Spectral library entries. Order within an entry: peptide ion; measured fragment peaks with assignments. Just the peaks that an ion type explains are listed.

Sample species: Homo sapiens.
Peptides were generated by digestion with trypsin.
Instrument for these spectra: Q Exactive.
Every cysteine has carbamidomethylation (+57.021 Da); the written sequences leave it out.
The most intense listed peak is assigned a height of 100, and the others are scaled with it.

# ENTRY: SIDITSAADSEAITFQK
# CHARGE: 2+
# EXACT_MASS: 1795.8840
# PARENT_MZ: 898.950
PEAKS
120.081 ... 2 = F immonium; 143.082 ... 2 = internal AA; 173.128 ... 8 = a2+;
201.123 ... 9 = b2+; 229.118 ... 3 = internal ID; 257.162 ... 1 = y2-H2O+;
258.145 ... 3 = y2-NH3+; 275.171 ... 3 = y2+; 276.133 ... 1 = internal FQ;
312.156 ... 2 = internal DIT-H2O; 316.150 ... 34 = b3+; 330.166 ... 5 = internal DIT;
403.147 ... 2 = internal ADSE; 422.239 ... 8 = y3+; 523.288 ... 42 = y4+;
636.371 ... 8 = y5+; 707.409 ... 8 = y6+; 923.483 ... 25 = y8+;
1038.502 ... 42 = y9+; 1109.549 ... 81 = y10+; 1267.612 ... 80 = y12+;
1368.657 ... 100 = y13+
//
Match confidence: 0.99